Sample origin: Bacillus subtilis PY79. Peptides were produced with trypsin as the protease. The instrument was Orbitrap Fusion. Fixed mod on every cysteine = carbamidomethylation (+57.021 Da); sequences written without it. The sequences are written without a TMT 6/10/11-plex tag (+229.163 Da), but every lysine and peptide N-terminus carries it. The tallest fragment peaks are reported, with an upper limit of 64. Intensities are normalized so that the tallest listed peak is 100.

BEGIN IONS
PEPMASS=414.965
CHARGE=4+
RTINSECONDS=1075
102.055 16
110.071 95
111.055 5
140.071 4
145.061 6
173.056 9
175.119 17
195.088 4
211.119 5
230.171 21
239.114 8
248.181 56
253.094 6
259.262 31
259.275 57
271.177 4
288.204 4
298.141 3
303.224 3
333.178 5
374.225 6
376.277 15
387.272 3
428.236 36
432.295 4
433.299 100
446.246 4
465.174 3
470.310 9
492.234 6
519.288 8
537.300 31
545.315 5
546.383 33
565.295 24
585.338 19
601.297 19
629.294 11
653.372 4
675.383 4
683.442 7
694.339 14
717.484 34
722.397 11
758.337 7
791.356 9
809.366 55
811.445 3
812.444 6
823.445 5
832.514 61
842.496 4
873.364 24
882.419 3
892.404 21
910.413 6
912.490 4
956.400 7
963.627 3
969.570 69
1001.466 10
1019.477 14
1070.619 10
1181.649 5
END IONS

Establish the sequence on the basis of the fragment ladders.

In neutral form, the 4+ precursor at m/z 414.965 has a mass of 1655.831 Da.

y ions, from the C-terminus, starting at water plus a proton (19.018):
y1 376.277: +357.259 = K(+229.16)
y2 433.299: +57.022 = G
y3 546.383: +113.084 = L/I
y4 683.442: +137.059 = H
How far from the last y ion to MH+? 973.40 = unidentified residues

b series from the N-terminal end, starting value H+ (1.007):
b2 492.234: +491.227 = perhaps D + M(+15.99), or M + M, after taking off the terminal +229.16 (order unknown)
b3 629.294: +137.060 = H
b4 758.337: +129.043 = E
b5 873.364: +115.027 = D

Given the precursor mass, the b ion at 873.364 and the y ion at 683.442 break bonds that are 101.04 apart: T

So far the sequence reads <gap 491.227>HEDTHLGK, with masses in place of the unread parts. Mass does not tell L from I, so L stands for either.

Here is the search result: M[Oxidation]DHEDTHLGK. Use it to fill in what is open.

[TMT6plex]-M[Oxidation]D accounts for the 491.227 gap (calc. 491.225).
Peptide mass: 1655.834 Da (calculated).

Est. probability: 99%
What each peak is: 376.277 -> y(1), 433.299 -> y(2), 546.383 -> y(3), 683.442 -> y(4), 492.234 -> b(2), 629.294 -> b(3), 758.337 -> b(4), 873.364 -> b(5), 428.236 -> b(2)-CH4SO, 565.295 -> b(3)-CH4SO, 694.339 -> b(4)-CH4SO, 809.366 -> b(5)-CH4SO, 910.413 -> b(6)-CH4SO, 956.400 -> b(6)-H2O, 601.297 -> a(3), 102.055 -> imm E, 110.071 -> imm H, 230.171 -> whole tag